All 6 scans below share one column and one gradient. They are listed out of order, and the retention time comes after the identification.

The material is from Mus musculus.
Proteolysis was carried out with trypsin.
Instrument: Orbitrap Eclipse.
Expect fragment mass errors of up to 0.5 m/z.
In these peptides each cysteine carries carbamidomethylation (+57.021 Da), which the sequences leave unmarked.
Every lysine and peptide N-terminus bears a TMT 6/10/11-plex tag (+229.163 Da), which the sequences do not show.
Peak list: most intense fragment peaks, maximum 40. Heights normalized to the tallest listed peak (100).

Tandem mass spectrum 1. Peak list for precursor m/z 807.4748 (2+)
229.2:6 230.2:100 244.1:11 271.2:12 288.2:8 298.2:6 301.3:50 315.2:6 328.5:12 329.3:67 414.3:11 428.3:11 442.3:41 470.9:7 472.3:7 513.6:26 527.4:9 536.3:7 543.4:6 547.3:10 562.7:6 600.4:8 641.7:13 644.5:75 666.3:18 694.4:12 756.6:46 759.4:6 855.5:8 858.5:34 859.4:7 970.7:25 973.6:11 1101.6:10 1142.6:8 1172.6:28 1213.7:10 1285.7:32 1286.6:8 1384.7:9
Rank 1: VIAQDVDTAALLR, probability 0.99
What each peak is: y2-NH3 (271.2) | y2 (288.2) | a1 (301.3) | b1 (329.3) | a2 (414.3) | b2 (442.3) | y4 (472.3) | b3 (513.6) | y5 (543.4) | b4 (641.7) | y6 (644.5) | b5 (756.6) | y7 (759.4) | b6 (855.5) | y8 (858.5) | y8 iso1 (859.4) | b7 (970.7) | y9 (973.6) | y10 (1101.6) | b9 (1142.6) | y11 (1172.6) | b10 (1213.7) | y12 (1285.7) | y12 iso1 (1286.6)
RT (min): 45.0

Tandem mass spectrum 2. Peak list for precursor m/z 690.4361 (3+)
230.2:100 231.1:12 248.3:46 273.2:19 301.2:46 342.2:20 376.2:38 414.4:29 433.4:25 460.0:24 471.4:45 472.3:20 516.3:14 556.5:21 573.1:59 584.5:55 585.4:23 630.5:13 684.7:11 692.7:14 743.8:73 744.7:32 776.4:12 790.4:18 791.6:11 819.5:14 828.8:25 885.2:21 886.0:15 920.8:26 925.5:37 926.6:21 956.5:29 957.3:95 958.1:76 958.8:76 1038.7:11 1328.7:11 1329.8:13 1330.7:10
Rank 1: AIGLPEDLIQKGK, probability 0.99
What each peak is: a1 (273.2) | b1 (301.2) | y1 (376.2) | b2 (414.4) | y2 (433.4) | y4++ (460.0) | b3 (471.4) | y5++ (516.3) | a4 (556.5) | y6++ (573.1) | b4 (584.5) | b4 iso1 (585.4) | y7++ (630.5) | precursor-H2O+++ (684.7) | y9++ (743.8) | y11++ (828.8) | y12++ (885.2) | b7 (925.5) | b7 iso1 (926.6) | b8 (1038.7)
RT (min): 44.0

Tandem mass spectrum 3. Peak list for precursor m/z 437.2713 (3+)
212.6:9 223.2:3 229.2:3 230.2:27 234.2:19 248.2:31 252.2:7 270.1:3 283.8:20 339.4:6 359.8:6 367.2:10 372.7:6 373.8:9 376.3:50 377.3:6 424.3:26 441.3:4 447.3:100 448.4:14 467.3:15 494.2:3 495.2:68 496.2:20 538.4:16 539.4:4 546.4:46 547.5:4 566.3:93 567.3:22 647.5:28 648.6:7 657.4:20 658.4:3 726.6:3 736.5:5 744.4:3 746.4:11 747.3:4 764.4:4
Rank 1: HGAAPTVAK, probability 0.99
What each peak is: b2++ (212.6) | b3++ (248.2) | b4++ (283.8) | b1 (367.2) | y5++ (372.7) | b6-H2O++ (373.8) | y1 (376.3) | y1 iso1 (377.3) | b2 (424.3) | y2 (447.3) | y2 iso1 (448.4) | a3 (467.3) | b3 (495.2) | b3 iso1 (496.2) | y3 (546.4) | y3 iso1 (547.5) | b4 (566.3) | b4 iso1 (567.3) | y4 (647.5) | y4 iso1 (648.6) | y5 (744.4) | b6-H2O (746.4) | b6-H2O iso1 (747.3) | b6 (764.4)
RT (min): 11.9

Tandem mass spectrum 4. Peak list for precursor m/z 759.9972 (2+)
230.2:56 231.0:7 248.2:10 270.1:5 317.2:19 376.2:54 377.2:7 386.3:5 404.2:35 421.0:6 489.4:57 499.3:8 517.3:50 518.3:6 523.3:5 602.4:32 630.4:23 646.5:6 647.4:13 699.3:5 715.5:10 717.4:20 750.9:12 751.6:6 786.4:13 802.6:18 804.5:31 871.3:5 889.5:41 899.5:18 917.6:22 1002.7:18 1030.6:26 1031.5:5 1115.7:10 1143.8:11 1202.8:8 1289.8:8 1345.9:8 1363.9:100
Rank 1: SSIISSILLK, probability 0.99
What each peak is: b1 (317.2) | a2 or y1 (376.2) | b2-H2O (386.3) | b2 (404.2) | y2 or a3 (489.4) | b3-H2O (499.3) | b3 (517.3) | b3 iso1 (518.3) | y3 (602.4) | b4 (630.4) | y4 (715.5) | b5 (717.4) | precursor-H2O++ (750.9) | b6-H2O (786.4) | y5 (802.6) | b6 (804.5) | y6 (889.5) | b7-H2O (899.5) | b7 (917.6) | y7 (1002.7) | b8 (1030.6) | b8 iso1 (1031.5) | y8 (1115.7) | b9 (1143.8) | y9 (1202.8)
RT (min): 56.1

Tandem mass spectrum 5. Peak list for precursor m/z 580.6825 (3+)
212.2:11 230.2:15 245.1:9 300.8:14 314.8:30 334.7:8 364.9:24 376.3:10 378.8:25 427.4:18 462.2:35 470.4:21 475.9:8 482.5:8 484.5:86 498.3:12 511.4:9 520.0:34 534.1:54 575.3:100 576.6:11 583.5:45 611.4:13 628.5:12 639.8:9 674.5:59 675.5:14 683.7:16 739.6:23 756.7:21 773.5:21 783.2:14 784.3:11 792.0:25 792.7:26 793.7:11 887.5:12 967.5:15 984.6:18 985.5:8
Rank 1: RLEQPNVVISLSR, probability 0.99
What each peak is: y2-NH3 (245.1) | b3++ (314.8) | b4++ or y7-NH3++ (378.8) | b5++ (427.4) | y4 (462.2) | b2-NH3 (482.5) | b6++ (484.5) | b7++ (534.1) | y5 (575.3) | b8++ (583.5) | b3-NH3 (611.4) | b3 (628.5) | b9++ (639.8) | y6 (674.5) | y6 iso1 (675.5) | b10++ (683.7) | y7 (773.5) | y8 (887.5) | b6 (967.5) | y9 (984.6) | y9 iso1 (985.5)
RT (min): 33.1

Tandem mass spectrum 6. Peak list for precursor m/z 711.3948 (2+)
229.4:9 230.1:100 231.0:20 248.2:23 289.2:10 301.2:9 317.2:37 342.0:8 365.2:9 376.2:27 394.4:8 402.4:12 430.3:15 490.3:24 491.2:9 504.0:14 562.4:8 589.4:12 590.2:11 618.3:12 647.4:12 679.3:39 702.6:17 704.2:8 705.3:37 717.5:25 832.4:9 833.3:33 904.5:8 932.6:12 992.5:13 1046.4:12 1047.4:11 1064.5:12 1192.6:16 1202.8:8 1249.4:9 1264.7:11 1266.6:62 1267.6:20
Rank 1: SICDQVNK, probability 0.99
What each peak is: a1 (289.2) | b1 (317.2) | y1 (376.2) | a2 (402.4) | b2 (430.3) | y2 (490.3) | y2 iso1 (491.2) | a3 (562.4) | y3 (589.4) | b3 (590.2) | precursor-H2O++ (702.6) | b4 (705.3) | y4 (717.5) | y5 (832.4) | b5 (833.3) | a6 (904.5) | b6 (932.6) | y6 (992.5) | b7 (1046.4)
RT (min): 22.0